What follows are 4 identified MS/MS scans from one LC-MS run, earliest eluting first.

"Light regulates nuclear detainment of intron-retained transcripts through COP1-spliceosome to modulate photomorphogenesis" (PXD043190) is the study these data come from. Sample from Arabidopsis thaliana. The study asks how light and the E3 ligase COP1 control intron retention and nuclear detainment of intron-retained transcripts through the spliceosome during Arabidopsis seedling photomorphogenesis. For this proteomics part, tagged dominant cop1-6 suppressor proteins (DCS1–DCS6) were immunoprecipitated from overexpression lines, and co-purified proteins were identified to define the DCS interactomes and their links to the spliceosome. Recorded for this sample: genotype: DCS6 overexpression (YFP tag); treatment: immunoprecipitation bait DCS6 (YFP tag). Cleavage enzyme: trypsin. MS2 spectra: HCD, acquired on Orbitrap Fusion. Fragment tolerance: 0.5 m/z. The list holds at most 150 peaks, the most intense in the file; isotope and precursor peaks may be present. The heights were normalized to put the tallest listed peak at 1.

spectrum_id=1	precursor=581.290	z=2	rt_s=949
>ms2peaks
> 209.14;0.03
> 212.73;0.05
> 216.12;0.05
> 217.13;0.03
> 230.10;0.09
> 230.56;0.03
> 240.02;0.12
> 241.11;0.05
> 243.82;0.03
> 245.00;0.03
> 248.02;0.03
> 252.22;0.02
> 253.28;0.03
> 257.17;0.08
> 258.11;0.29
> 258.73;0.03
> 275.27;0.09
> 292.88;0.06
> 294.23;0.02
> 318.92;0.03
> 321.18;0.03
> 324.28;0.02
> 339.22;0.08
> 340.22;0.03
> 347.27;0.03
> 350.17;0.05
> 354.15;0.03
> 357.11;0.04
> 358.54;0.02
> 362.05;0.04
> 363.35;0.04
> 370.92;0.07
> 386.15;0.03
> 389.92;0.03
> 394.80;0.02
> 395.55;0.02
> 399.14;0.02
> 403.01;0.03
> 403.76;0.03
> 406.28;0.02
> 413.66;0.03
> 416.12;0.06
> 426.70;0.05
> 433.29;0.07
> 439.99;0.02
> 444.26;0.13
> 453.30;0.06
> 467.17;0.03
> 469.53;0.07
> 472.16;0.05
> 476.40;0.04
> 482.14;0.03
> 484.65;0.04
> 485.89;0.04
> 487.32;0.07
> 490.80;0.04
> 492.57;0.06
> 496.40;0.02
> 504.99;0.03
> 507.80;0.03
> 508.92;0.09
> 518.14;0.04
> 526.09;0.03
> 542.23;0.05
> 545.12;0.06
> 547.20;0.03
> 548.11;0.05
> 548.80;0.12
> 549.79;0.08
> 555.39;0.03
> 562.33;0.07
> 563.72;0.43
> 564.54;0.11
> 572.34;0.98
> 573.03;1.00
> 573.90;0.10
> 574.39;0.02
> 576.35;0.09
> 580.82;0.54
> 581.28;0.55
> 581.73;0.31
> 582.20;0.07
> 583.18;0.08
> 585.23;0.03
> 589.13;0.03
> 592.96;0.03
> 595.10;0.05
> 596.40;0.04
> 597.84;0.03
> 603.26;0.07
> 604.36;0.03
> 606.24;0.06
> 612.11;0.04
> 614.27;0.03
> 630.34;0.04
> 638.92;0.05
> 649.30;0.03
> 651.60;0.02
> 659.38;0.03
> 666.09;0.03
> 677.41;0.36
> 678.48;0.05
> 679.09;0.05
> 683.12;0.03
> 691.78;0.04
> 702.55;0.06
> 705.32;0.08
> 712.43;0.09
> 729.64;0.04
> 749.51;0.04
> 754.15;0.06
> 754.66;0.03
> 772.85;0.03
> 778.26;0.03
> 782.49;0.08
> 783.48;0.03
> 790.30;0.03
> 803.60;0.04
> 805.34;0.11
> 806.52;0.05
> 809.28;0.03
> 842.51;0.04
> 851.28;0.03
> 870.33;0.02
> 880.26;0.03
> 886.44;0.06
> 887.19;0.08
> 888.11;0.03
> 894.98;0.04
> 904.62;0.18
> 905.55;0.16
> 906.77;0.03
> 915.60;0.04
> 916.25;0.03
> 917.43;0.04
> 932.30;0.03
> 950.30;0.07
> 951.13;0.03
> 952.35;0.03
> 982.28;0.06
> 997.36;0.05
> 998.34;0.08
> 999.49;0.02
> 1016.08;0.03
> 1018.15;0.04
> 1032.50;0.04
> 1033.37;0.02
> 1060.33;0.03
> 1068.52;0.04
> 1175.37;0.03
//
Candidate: QEVKDEASQK - 0.99
Fragment matches: 230.10 -> a(2), 240.02 -> b(2)-H2O, 257.17 -> y(2)-H2O, 258.11 -> b(2), 275.27 -> y(2), 339.22 -> b(3)-H2O or y(6)(2+), 433.29 -> y(4), 562.33 -> y(5), 572.34 -> prec-H2O(2+), 677.41 -> y(6), 678.48 -> y(6) M+1, 712.43 -> b(6)-NH3, 782.49 -> b(7)-H2O, 805.34 -> y(7), 806.52 -> y(7) M+1, 904.62 -> y(8)

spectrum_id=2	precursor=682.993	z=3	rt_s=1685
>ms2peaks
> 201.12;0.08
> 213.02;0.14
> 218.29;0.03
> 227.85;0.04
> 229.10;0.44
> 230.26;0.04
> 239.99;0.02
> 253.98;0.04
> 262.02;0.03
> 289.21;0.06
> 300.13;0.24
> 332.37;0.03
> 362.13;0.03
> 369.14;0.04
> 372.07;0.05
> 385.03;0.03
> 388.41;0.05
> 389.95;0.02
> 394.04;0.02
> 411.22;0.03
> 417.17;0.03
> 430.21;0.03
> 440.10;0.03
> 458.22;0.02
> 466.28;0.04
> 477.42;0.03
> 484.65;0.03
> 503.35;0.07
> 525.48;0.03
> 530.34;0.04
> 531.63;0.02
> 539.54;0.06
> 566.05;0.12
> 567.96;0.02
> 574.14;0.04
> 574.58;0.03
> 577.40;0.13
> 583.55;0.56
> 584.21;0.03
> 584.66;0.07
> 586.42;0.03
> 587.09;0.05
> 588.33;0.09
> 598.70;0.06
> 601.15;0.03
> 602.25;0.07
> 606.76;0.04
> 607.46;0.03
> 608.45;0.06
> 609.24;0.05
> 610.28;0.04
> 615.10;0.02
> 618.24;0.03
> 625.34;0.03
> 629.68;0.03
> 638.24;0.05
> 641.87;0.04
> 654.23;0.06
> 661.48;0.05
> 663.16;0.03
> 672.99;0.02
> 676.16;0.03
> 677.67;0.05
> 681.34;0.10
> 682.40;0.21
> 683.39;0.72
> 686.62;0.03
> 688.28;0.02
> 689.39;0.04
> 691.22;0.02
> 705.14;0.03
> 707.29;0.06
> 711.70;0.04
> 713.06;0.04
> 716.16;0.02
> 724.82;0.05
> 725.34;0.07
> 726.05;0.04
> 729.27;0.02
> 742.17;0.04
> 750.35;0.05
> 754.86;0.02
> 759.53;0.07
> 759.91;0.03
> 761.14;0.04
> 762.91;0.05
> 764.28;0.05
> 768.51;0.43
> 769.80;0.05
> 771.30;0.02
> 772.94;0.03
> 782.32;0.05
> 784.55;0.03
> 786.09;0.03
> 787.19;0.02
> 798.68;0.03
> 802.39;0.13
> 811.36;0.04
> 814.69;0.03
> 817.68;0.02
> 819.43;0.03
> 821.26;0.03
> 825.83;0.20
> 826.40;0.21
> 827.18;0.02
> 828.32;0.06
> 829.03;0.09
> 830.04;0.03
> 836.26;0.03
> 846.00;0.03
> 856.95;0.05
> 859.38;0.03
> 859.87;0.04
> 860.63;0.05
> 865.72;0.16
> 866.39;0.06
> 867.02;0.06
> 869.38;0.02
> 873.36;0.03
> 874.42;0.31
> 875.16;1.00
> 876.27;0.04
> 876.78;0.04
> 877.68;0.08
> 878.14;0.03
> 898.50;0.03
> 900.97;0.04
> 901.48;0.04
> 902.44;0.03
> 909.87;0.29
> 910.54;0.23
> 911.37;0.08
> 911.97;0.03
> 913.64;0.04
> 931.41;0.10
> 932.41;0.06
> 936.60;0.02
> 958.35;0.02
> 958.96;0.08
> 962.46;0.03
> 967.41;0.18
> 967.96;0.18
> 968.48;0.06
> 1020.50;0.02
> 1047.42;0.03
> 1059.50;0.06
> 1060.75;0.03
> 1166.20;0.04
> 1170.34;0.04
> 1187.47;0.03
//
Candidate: IDAPDSSSSQKENNATLNR - 0.99
Fragment matches: 201.12 -> a(2), 229.10 -> b(2), 289.21 -> y(2), 300.13 -> b(3), 503.35 -> y(4), 583.55 -> y(16)(3+), 688.28 -> y(6), 768.51 -> y(14)(2+), 802.39 -> y(7), 825.83 -> y(15)(2+), 865.72 -> y(16)-H2O(2+) or y(16)-NH3(2+), 874.42 -> y(16)(2+), 909.87 -> y(17)(2+), 931.41 -> y(8), 932.41 -> y(8) M+1, 967.41 -> y(18)(2+), 1059.50 -> y(9)

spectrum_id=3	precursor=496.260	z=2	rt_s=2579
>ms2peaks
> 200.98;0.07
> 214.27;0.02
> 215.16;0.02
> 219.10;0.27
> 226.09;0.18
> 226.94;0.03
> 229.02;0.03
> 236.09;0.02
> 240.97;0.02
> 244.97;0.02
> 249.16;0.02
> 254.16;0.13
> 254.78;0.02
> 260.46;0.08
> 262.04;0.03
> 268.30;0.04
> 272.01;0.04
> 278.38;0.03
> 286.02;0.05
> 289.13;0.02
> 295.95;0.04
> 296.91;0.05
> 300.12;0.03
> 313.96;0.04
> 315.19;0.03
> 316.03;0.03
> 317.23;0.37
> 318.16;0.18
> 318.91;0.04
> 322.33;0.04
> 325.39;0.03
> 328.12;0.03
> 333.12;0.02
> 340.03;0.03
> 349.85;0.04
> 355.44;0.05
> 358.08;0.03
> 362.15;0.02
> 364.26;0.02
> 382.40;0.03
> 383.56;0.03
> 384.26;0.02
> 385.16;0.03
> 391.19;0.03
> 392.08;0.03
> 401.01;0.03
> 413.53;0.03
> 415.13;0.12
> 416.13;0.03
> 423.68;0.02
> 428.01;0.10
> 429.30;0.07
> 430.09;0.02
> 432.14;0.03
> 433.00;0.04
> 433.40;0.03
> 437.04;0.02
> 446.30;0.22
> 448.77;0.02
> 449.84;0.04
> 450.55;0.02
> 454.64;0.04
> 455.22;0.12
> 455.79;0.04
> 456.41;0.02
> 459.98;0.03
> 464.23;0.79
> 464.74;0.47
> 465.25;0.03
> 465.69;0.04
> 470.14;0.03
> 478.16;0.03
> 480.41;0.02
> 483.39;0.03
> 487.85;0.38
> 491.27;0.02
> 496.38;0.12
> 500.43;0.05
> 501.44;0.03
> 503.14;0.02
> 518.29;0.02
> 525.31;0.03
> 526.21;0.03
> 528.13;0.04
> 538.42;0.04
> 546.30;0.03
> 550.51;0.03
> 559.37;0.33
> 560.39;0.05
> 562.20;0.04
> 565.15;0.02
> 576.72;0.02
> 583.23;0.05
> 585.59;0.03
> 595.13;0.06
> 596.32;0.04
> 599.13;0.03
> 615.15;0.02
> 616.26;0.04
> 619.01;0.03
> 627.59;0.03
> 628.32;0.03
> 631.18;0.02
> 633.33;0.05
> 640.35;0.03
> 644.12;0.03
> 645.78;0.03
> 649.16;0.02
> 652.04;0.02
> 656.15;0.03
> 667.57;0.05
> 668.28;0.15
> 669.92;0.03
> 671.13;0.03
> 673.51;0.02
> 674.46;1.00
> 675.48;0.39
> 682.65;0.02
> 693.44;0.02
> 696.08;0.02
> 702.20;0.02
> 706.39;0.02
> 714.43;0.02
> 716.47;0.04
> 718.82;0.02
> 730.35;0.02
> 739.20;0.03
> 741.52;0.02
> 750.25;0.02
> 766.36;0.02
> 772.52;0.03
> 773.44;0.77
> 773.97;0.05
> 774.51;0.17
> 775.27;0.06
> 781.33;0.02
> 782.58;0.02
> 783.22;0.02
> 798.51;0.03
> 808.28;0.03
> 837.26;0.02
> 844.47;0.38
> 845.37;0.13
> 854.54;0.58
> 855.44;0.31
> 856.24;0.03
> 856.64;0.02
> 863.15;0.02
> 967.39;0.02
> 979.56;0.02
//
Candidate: M[Oxidation]AVDIEGLK - 0.99
Fragment matches: 219.10 -> b(2), 317.23 -> y(3), 318.16 -> b(3), 415.13 -> b(4)-H2O, 416.13 -> b(4)-H2O M+1, 446.30 -> y(4), 546.30 -> b(5), 559.37 -> y(5), 560.39 -> y(5) M+1, 674.46 -> y(6), 675.48 -> y(6) M+1, 773.44 -> y(7), 844.47 -> y(8)

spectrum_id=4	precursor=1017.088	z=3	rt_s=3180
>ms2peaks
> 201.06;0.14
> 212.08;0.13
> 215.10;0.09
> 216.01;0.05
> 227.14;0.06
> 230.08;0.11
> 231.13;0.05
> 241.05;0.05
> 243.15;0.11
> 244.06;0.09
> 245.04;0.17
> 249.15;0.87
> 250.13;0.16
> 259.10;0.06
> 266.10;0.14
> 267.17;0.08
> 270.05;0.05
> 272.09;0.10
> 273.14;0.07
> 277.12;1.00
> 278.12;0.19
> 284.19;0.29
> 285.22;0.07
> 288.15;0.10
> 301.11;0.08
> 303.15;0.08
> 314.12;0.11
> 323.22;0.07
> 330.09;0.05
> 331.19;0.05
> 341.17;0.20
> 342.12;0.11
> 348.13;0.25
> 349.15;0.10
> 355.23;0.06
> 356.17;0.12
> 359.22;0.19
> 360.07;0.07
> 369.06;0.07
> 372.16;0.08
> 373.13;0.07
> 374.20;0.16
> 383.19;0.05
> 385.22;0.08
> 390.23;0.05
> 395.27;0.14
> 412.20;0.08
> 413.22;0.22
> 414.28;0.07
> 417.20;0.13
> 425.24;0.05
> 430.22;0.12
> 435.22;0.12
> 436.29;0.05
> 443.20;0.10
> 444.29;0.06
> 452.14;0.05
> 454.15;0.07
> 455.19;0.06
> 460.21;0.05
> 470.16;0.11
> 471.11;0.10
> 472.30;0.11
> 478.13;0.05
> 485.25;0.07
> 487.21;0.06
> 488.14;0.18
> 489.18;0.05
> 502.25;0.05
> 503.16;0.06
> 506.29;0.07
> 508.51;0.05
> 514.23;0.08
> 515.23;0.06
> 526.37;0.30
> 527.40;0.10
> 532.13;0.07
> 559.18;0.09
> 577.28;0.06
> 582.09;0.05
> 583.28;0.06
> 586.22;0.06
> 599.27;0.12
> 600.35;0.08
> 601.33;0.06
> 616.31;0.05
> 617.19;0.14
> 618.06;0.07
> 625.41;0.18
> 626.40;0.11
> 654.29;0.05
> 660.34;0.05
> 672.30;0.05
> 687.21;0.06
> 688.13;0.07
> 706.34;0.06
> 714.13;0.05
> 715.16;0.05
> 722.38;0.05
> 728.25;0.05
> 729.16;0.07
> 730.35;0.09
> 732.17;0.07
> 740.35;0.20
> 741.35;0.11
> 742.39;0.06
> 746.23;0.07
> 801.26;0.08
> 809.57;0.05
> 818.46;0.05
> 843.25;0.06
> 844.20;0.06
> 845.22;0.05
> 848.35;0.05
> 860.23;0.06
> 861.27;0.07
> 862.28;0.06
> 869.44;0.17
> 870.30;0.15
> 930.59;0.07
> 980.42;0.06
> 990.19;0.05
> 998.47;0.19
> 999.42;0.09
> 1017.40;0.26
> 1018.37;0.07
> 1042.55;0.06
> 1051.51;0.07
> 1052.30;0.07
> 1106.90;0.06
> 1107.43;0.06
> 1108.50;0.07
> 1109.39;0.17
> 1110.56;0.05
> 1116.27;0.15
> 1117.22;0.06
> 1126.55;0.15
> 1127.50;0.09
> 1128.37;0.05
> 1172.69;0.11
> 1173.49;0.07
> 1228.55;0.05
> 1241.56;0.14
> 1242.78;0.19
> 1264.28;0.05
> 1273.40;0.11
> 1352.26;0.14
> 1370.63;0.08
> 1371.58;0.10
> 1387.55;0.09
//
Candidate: FEASAAELEEDENEDEDQEEDVIEHK - 0.99
Fragment matches: 249.15 -> a(2), 259.10 -> b(2)-H2O, 277.12 -> b(2), 284.19 -> y(2), 348.13 -> b(3), 413.22 -> y(3), 414.28 -> y(3) M+1, 417.20 -> b(4)-H2O, 435.22 -> b(4), 506.29 -> b(5), 526.37 -> y(4), 527.40 -> y(4) M+1, 577.28 -> b(6), 625.41 -> y(5), 706.34 -> b(7), 722.38 -> y(6)-H2O, 740.35 -> y(6), 741.35 -> y(6) M+1, 869.44 -> y(7), 998.47 -> y(8), 999.42 -> y(8) M+1, 1051.51 -> y(17)(2+), 1108.50 -> y(9)-H2O, 1116.27 -> y(18)(2+), 1126.55 -> y(9), 1127.50 -> y(9) M+1, 1172.69 -> y(19)(2+), 1241.56 -> y(10), 1370.63 -> y(11), 1387.55 -> y(24)(2+)